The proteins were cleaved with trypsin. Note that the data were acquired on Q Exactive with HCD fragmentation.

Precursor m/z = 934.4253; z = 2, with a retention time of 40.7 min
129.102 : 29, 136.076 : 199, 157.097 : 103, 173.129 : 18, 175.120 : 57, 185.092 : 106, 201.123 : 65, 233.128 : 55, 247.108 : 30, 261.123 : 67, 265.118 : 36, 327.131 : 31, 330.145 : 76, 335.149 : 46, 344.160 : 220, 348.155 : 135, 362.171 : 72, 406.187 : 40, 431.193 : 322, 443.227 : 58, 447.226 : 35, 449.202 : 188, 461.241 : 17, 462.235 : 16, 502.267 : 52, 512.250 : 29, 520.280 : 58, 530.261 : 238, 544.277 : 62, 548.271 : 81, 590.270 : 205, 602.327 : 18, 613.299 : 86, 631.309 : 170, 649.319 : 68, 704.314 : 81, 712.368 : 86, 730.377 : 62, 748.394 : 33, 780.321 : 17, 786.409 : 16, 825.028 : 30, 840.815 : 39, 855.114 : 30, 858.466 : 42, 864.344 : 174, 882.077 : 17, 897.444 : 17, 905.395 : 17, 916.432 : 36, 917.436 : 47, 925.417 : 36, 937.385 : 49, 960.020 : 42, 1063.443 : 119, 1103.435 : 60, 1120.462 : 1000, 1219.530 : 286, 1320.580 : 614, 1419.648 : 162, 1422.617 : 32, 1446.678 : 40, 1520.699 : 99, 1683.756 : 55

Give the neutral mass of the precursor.
1866.836 Da, the result of (m/z minus 1.00728) times 2.

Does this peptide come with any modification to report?
Yes, this peptide carries carbamidomethylation on C11 and carbamidomethylation on C16.

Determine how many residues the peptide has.
17 amino acid residues.

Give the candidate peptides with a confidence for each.
SPYTVTVGQAC(cam)NPSAC(cam)R, probability 99%

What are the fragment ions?
- 136.076: imm(Y)
- 157.097: a2
- 173.129: int(TV-CO)
- 175.120: y1
- 185.092: b2
- 201.123: int(TV)
- 233.128: int(PY-CO)
- 247.108: int(YT-H2O)
- 261.123: int(PY)
- 265.118: int(YT)
- 330.145: b3-H2O
- 335.149: y2
- 344.160: int(PYT-H2O)
- 348.155: b3
- 362.171: int(PYT)
- 406.187: y3
- 431.193: b4-H2O
- 449.202: b4
- 461.241: int(PYTV)
- 520.280: a5
- 530.261: b5-H2O
- 548.271: b5
- 590.270: y5
- 631.309: b6-H2O
- 649.319: b6
- 704.314: y6
- 730.377: b7-H2O
- 748.394: b7
- 864.344: y7
- 916.432: b9-NH3
- 925.417: parent-H2O(2+)
- 1063.443: y9
- 1103.435: y10-NH3
- 1120.462: y10
- 1219.530: y11
- 1320.580: y12
- 1419.648: y13
- 1520.699: y14
- 1683.756: y15

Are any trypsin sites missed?
No missed cleavages.